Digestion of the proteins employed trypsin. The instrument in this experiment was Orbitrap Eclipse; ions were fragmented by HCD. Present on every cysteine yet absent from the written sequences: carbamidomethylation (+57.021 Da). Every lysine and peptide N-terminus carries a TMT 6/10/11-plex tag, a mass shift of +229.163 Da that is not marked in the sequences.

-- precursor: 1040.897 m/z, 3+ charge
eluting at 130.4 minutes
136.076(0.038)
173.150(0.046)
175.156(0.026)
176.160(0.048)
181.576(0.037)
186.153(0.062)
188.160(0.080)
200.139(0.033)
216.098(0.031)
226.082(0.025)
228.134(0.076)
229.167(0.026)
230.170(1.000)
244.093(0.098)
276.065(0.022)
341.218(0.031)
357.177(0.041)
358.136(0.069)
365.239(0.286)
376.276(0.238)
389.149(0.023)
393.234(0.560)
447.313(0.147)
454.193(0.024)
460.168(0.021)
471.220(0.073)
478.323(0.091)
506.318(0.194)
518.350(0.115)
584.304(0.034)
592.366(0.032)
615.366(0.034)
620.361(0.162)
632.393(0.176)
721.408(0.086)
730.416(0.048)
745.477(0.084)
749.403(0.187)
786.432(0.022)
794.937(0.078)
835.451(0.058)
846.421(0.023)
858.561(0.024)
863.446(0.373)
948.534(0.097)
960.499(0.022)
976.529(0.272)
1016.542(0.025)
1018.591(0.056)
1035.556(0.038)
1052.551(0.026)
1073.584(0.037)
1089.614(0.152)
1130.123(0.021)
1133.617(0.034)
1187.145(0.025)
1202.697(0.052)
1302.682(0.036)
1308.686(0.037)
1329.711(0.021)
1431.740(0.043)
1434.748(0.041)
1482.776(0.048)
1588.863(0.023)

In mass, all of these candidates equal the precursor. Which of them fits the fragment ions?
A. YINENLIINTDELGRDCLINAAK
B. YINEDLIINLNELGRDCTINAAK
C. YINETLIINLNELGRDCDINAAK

Choice A, YINENLIINTDELGRDCLINAAK. Matches among the b and y ions: 20 for A, 9 for B and 9 for C.

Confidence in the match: 99%
Fragment matches:
- 376.276: y(1)+
- 447.313: y(2)+
- 518.350: y(3)+
- 632.393: y(4)+
- 745.477: y(5)+
- 858.561: y(6)+
- 1018.591: y(7)+
- 1133.617: y(8)+
- 730.416: y(11)++
- 1588.863: y(12)+
- 794.937: y(12)++
- 1016.542: y(16)++
- 393.234: b(1)+
- 506.318: b(2)+
- 620.361: b(3)+
- 749.403: b(4)+
- 863.446: b(5)+
- 976.529: b(6)+
- 1089.614: b(7)+
- 1202.697: b(8)+
- 615.366: y(4)-NH3+
- 1329.711: y(10)-NH3+
- 721.408: y(11)-H2O++
- 786.432: y(12)-NH3++
- 846.421: b(5)-NH3+
- 365.239: a(1)+
- 478.323: a(2)+
- 592.366: a(3)+
- 835.451: a(5)+
- 948.534: a(6)+
- 200.139: internal IN-CO
- 216.098: internal NT
- 226.082: internal NE-H2O
- 228.134: internal IN
- 244.093: internal NE
- 276.065: internal DC
- 341.218: internal NLI
- 357.177: internal INE
- 358.136: internal NEN
- 389.149: internal DCL
- 460.168: internal NTDE
- 471.220: internal INEN
- 136.076: imm Y
- 230.170: intact tag